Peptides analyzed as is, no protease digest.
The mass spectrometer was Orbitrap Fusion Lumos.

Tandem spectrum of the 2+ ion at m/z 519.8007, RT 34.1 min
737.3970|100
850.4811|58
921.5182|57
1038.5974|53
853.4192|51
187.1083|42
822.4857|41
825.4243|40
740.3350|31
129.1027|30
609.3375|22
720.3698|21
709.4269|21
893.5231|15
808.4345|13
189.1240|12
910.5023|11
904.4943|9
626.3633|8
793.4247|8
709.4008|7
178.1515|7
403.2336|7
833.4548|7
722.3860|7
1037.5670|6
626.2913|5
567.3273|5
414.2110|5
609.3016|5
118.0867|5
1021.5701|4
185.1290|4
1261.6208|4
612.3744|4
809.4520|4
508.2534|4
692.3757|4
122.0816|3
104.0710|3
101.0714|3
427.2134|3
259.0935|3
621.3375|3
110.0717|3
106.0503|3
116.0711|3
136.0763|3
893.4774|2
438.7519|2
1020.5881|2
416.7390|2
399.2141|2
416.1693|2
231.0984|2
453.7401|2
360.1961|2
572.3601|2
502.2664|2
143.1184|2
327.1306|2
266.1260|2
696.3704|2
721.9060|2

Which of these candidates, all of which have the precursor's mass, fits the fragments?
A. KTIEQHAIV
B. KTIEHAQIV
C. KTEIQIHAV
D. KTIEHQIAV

Candidate D.

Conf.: very high
Peak annotations: 118.0867 = y1 | 189.1240 = y2 | 567.3273 = y5 | 696.3704 = y6 | 809.4520 = y7 | 910.5023 = y8 | 609.3375 = b5 | 737.3970 = b6 | 850.4811 = b7 | 921.5182 = b8 | 893.4774 = y8-17 | 720.3698 = b6-17 | 360.1961 = b6-18^2+ | 833.4548 = b7-17 | 416.7390 = b7-18^2+ | 904.4943 = b8-17 | 709.4008 = a6 | 822.4857 = a7 | 893.5231 = a8 | 1038.5974 = parent | 185.1290 = internal IA | 266.1260 = internal HQ | 508.2534 = internal IEHQ | 101.0714 = immonium Q | 110.0717 = immonium H